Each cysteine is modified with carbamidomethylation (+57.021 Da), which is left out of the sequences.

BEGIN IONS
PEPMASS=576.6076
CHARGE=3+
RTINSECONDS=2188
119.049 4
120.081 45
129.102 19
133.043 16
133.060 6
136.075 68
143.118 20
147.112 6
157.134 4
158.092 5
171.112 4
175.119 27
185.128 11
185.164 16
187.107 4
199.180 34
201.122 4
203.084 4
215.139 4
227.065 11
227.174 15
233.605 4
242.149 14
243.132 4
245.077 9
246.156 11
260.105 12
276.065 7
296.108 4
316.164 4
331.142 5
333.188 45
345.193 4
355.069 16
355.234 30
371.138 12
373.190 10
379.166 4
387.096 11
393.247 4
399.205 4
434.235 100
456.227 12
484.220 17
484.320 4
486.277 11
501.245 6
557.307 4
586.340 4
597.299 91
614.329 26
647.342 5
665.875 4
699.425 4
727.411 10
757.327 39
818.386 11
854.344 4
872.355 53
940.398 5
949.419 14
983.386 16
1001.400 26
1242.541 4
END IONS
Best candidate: LLQMAGIEDCYTSAR, secure, 99%
Theoretical neutral mass: 1726.8018 Da
Precursor error: -0.5 ppm
Matched intensity: 75%
Bond coverage: 13 of 14
Precursor neutral mass: 1726.801 Da
Stretches of unproven order: none
Labelled peaks: 175.12: y_1, 246.16: y_2, 333.19: y_3, 434.24: y_4, 597.30: y_5, 757.33: y_6, 379.17: y_6^2, 872.36: y_7, 1001.40: y_8, 1242.54: y_11, 227.17: b_2, 355.23: b_3, 486.28: b_4, 557.31: b_5, 614.33: b_6, 727.41: b_7, 158.09: y_1-NH3, 316.16: y_3-NH3, 854.34: y_7-H2O, 983.39: y_8-H2O, 199.18: a_2, 586.34: a_6, 699.43: a_7, 143.12: GI-CO internal, 171.11: GI internal, 203.08: MA internal, 215.14: IE-CO internal, 227.07: ED-H2O internal, 242.15: LQ internal, 243.13: IE internal, 245.08: ED internal, 260.11: QM internal, 276.07: DC internal, 331.14: QMA internal, 373.19: LQM internal, 133.04: immonium C(cam), 136.08: immonium Y

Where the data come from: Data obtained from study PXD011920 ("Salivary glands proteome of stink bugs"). The sample: material: salivary glands (mature females); extract: soluble protein, trypsin digest. Protease: trypsin. Instrument used: Q Exactive Plus.